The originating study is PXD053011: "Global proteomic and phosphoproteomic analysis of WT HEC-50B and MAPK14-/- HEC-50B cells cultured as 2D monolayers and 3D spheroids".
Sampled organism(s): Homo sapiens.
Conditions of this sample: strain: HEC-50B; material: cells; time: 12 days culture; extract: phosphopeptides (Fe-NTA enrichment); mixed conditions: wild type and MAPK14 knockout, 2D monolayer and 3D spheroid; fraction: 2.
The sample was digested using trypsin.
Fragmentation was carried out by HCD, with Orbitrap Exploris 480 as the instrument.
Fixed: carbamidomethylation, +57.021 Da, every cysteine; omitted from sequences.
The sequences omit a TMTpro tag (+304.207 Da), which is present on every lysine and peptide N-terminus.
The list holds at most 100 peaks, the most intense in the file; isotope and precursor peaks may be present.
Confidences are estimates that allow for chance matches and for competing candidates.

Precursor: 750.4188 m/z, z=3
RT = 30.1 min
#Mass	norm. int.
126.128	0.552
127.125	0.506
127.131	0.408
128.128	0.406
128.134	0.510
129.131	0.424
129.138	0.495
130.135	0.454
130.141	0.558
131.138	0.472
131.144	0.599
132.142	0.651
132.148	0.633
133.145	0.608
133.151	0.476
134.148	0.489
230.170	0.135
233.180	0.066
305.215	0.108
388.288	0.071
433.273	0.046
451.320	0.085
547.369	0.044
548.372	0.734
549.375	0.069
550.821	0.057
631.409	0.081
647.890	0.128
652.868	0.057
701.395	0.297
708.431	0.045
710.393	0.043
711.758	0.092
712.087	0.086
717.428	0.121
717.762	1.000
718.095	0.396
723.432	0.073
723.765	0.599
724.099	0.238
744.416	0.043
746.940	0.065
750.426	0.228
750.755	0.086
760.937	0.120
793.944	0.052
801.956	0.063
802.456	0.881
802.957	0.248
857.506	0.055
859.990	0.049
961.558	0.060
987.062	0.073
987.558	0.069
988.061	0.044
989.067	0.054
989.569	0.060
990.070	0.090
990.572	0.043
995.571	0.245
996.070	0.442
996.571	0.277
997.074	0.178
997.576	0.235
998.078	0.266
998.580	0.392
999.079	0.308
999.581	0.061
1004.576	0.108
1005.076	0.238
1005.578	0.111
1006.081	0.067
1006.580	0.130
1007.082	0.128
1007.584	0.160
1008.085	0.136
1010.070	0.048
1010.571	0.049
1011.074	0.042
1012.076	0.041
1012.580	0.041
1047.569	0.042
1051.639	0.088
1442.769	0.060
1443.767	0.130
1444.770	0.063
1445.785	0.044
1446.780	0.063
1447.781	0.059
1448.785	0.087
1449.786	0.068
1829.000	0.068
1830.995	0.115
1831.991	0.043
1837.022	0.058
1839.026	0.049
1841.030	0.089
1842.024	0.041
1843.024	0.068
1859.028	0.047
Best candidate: QKGESRPET(ph)PK (99%)
Modified residues: phosphorylation on T9
Mass error: -2.3 ppm
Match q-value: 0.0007
Protein match: Nipped-B-like protein (NIPBL, Q6KC79)
Measured neutral mass: 2248.235 Da
Stretches of unproven order: K2-E4, S5-R6, P7-E8
Identified fragments: [(451.320, "y1"), (548.372, "y2"), (433.273, "b1"), (1051.639, "b4"), (647.890, "b6^2+"), (760.937, "b8^2+"), (631.409, "y3-98"), (857.506, "y5-98"), (550.821, "y7-98^2+"), (802.456, "b9-98^2+"), (717.762, "precursor-98^3+"), (744.416, "precursor-18^3+"), (305.215, "tag ion"), (126.128, "reporter ion"), (127.125, "reporter ion"), (127.131, "reporter ion"), (128.128, "reporter ion"), (128.134, "reporter ion"), (129.131, "reporter ion"), (129.138, "reporter ion"), (130.135, "reporter ion"), (130.141, "reporter ion"), (131.138, "reporter ion"), (131.144, "reporter ion"), (132.142, "reporter ion"), (132.148, "reporter ion"), (133.145, "reporter ion"), (133.151, "reporter ion"), (134.148, "reporter ion"), (549.375, "y2 iso1"), (718.095, "precursor-98^3+ iso1"), (802.957, "b9-98^2+ iso1")]